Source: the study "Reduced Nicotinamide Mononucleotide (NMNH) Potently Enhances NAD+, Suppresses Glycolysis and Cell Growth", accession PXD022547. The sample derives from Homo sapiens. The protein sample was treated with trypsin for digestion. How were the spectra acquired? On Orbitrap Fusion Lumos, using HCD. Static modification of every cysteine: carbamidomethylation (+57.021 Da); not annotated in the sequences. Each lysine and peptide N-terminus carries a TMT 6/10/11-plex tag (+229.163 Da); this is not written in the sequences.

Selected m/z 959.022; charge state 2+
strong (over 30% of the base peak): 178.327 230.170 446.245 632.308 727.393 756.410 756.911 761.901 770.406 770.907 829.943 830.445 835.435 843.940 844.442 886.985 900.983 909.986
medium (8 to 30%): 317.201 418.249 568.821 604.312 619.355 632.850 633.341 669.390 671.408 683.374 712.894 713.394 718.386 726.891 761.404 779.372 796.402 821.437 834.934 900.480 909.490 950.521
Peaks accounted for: 317.201 (b(1) +S), 446.245 (b(2) +E), 632.308 (b(4) +GE), 779.372 (b(5) +F), 568.821 (b(6)++ +K), 632.850 (b(7)++ +Q), 683.374 (b(8)++ +T), 726.891 (b(9)++ +S), 770.406 (b(10)++ +S), 843.940 (b(11)++ +F), 900.480 (b(12)++ +L), 727.393 (y(11)-H2O++), 761.404 (b(10)-H2O++), 834.934 (b(11)-H2O++), 418.249 (a(2)), 604.312 (a(4)), 230.170 (cleaved tag), 761.901 (b(10)-H2O++ 13C), 770.907 (b(10)++ 13C)
Assignment: SEGEFKQTSSFLV 0.99
Mods: only the fixed ones; Monoisotopic mass: 1916.0297 Da; Bond coverage: 11 of 12; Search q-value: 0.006; Protein match: Junctional adhesion molecule A (F11R, Q9Y624); Protein positions: 287-299